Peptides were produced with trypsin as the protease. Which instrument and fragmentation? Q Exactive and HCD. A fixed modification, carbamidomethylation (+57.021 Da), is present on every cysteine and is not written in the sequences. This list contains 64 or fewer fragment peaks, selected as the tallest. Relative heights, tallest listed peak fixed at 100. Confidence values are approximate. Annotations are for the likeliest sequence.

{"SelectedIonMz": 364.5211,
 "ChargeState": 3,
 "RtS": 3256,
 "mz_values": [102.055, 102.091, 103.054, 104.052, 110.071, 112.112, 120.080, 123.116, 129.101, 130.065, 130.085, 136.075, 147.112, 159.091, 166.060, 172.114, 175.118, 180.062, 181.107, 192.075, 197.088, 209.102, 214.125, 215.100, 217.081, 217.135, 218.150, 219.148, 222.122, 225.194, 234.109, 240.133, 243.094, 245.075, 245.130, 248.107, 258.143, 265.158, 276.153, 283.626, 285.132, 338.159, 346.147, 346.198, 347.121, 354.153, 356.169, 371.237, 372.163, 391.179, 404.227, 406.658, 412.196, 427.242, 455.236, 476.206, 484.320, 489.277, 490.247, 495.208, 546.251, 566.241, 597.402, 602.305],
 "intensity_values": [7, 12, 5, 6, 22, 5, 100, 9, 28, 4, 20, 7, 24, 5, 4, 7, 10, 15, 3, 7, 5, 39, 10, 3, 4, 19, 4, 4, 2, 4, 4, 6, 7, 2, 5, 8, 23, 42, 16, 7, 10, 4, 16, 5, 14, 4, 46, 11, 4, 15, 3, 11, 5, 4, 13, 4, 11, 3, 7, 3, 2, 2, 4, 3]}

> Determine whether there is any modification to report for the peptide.
Nope.

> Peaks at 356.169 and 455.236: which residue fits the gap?
The two peaks differ by 99.067; this matches valine (V), residue mass 99.068.

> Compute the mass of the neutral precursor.
Subtract 1.00728 from the m/z and multiply the result by 3: 1090.541 Da.

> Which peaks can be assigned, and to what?
  147.112 y1
  276.153 y2
  391.179 y3
  490.247 y4
  209.102 b2
  356.169 b3
  455.236 b4
  602.305 b5
  129.101 y1-H2O
  130.085 y1-NH3
  258.143 y2-H2O
  338.159 b3-H2O
  181.107 a2
  427.242 a4
  215.100 int VD
  217.081 int DE-CO
  245.075 int DE
  285.132 int HF
  102.055 E immonium
  110.071 H immonium
  120.080 F immonium

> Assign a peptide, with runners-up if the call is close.
AHFVFVDEK
Reliability: 99%
Not ruled out: none

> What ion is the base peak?
m/z 120.080 is assigned as F immonium, that is, the immonium ion of phenylalanine.

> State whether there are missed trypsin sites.
It has none.

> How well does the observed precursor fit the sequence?
Calculated m/z 364.5222 implies an error of -3.0 ppm.

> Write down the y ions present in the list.
y1, y2, y3 and y4.